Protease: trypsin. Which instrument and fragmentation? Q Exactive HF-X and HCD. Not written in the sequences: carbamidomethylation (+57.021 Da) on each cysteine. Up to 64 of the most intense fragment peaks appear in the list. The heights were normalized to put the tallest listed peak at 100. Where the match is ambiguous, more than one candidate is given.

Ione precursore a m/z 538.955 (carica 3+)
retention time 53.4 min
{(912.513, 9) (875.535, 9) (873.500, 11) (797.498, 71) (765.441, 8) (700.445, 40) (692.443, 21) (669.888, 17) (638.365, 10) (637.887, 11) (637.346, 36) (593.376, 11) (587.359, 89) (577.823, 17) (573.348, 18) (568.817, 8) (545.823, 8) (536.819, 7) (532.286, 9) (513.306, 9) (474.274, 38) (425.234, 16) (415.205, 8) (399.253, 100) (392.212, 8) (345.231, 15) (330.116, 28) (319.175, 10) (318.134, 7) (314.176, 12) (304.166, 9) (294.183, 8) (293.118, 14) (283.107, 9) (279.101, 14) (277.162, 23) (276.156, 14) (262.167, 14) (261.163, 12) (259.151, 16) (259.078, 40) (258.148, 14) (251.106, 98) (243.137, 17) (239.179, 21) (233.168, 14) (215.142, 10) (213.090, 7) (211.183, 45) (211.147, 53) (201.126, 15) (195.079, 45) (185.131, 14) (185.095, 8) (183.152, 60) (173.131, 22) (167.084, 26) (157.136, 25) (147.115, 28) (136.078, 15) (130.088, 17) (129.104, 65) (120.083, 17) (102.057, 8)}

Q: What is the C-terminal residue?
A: K = lysine.

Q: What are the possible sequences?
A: EM[+15.9949]AIELFKPFVM[+15.9949]K
Estimated probability: 99%

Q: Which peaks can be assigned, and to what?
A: 102.057 = a(1), 120.083 = F immonium, 129.104 = y(1)-H2O, 130.088 = y(1)-NH3, 147.115 = y(1), 213.090 = b(2)-CH4SO, 259.078 = b(2)-H2O, 319.175 = y(5)++, 330.116 = b(3)-H2O, 513.306 = y(8)++, 545.823 = y(9)-CH4SO++, 568.817 = y(9)-H2O++, 573.348 = y(5)-CH4SO, 577.823 = y(9)++, 637.346 = y(5), 637.887 = y(11)-CH4SO++, 669.888 = y(11)++, 765.441 = y(6), 912.513 = y(7)

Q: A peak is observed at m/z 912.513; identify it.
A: m/z 912.513, ion y(7), the last 7 residues (FKPFVMK), charge 1+.